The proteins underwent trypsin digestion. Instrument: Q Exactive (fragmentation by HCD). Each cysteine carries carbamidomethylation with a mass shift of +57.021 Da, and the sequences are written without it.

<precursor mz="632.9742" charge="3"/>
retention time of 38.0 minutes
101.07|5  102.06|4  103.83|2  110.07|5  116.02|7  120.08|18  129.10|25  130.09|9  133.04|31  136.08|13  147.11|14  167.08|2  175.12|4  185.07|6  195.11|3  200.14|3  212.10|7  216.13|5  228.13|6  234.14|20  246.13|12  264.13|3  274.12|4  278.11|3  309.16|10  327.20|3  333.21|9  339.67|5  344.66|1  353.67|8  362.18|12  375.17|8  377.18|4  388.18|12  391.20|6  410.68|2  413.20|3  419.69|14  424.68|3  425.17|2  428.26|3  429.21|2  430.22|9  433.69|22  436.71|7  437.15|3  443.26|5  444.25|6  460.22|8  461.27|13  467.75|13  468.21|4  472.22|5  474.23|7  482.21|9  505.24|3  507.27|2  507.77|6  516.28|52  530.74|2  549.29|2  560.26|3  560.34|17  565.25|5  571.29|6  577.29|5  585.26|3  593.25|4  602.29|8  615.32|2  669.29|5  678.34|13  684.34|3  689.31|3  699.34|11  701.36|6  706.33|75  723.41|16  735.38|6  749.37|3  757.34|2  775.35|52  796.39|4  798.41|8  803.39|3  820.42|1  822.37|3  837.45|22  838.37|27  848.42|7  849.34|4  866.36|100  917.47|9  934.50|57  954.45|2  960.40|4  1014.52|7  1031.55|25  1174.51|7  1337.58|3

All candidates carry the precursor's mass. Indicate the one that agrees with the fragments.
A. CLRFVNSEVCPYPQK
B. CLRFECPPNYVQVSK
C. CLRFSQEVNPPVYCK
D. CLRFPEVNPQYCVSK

B
b and y ions with a match: 4 for A, 23 for B, 4 for C and 7 for D.

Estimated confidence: very high
Identified fragments: 101.07: Imm-Q | 102.06: Imm-E | 120.08: Imm-F | 129.10: y1-H2O | 130.09: y1-NH3 | 133.04: a1 | 136.08: Imm-Y | 147.11: y1 | 195.11: internal PP | 200.14: internal VQ-CO | 212.10: internal PN | 216.13: y2-H2O | 228.13: internal VQ | 234.14: y2 | 246.13: a2 | 274.12: b2 | 278.11: internal NY | 309.16: internal PPN | 327.20: internal VQV | 333.21: y3 | 344.66: b5-H2O++ | 353.67: b5++ | 375.17: internal PNY | 377.18: internal NYV | 391.20: internal YVQ | 413.20: b3-NH3 | 424.68: b6-H2O++ | 425.17: b6-NH3++ | 430.22: b3 | 433.69: b6++ | 437.15: internal FEC | 443.26: y4-H2O | 444.25: y4-NH3 | 461.27: y4 | 467.75: y8++ | 472.22: internal PPNY | 474.23: internal PNYV | 482.21: b7++ | 505.24: internal NYVQ | 507.27: y9-H2O++ | 507.77: y9-NH3++ | 516.28: y9++ | 530.74: b8++ | 549.29: a4 | 560.26: b4-NH3 | 560.34: y5 | 571.29: internal PPNYV | 577.29: b4 | 593.25: internal RFEC | 602.29: internal PNYVQ | 669.29: b10++ | 678.34: a5 | 689.31: b5-NH3 | 699.34: internal PPNYVQ | 701.36: internal PNYVQV | 706.33: b5 | 723.41: y6 | 803.39: y13-H2O++ | 820.42: y7-NH3 | 837.45: y7 | 838.37: a6 | 849.34: b6-NH3 | 866.36: b6 | 917.47: y8-NH3 | 934.50: y8 | 1014.52: y9-NH3 | 1031.55: y9 | 1174.51: b9 | 1337.58: b10